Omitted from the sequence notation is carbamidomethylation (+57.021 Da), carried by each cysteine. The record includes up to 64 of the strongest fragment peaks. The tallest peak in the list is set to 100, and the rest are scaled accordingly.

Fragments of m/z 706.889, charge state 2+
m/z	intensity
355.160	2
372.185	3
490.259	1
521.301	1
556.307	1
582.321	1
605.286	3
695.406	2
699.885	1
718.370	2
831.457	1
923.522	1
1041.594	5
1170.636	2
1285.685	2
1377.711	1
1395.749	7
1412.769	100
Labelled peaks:
b_3-NH3	355.160
b_3	372.185
y_4	490.259
y_9²⁺	521.301
b_5	582.321
y_5	605.286
b_6	695.406
y_6	718.370
y_7	831.457
b_8	923.522
y_9	1041.594
y_10	1170.636
precursor	1412.769
Leading candidate: KNEPLLLDVTDR (prob. 0.99)
Modified residues: none | Backbone bonds with an ion: 6 of 11 | Protein: Zinc metalloprotease (Amuc_1558, B2ULJ2) | Taxon: Akkermansia muciniphila

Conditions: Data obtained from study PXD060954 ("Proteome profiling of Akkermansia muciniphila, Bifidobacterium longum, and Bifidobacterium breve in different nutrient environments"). Organism(s): Akkermansia muciniphila ATCC BAA-835. The sample: strain: ATCC BAA-835; treatment: monoculture; medium: BHI base medium; material: cell pellet; time: 24 h. The protease here was trypsin. The spectra were recorded on timsTOF Pro.